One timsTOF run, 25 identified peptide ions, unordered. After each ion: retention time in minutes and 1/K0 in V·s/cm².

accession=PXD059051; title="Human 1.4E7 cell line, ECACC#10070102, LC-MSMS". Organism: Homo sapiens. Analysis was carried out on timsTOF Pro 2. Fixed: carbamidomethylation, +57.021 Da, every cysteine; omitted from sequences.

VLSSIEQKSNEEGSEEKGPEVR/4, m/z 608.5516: 12.1 min, 1/K0 0.875
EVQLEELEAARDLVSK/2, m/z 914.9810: 34.7 min, 1/K0 1.160
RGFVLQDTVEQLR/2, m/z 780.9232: 30.4 min, 1/K0 1.042
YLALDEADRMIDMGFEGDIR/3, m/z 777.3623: 41.0 min, 1/K0 0.995
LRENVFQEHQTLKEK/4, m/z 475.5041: 12.1 min, 1/K0 0.763
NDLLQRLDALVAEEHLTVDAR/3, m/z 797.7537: 42.1 min, 1/K0 1.032
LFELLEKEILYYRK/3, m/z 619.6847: 40.2 min, 1/K0 0.868
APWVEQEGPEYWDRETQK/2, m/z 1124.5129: 28.4 min, 1/K0 1.209
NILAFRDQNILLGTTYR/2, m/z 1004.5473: 35.6 min, 1/K0 1.192
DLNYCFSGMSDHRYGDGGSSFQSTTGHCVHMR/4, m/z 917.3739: 23.8 min, 1/K0 1.044
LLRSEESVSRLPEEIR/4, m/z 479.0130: 21.3 min, 1/K0 0.841
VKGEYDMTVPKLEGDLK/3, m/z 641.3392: 26.2 min, 1/K0 0.930
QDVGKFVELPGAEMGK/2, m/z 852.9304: 28.9 min, 1/K0 1.059
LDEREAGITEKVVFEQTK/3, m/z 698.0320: 25.2 min, 1/K0 0.959
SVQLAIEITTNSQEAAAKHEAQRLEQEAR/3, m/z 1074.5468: 32.2 min, 1/K0 1.197
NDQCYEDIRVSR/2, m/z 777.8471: 14.9 min, 1/K0 0.992
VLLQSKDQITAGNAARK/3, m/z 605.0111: 12.5 min, 1/K0 0.887
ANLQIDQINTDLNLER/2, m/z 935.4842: 33.7 min, 1/K0 1.112
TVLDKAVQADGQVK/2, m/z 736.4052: 15.8 min, 1/K0 1.024
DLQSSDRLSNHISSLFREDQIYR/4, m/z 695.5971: 32.6 min, 1/K0 0.937
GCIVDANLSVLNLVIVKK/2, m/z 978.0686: 41.5 min, 1/K0 1.221
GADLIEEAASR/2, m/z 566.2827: 22.3 min, 1/K0 0.842
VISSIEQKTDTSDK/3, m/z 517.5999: 9.4 min, 1/K0 0.819
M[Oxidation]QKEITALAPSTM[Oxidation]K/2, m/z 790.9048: 13.9 min, 1/K0 1.031
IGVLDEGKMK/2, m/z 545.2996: 15.5 min, 1/K0 0.896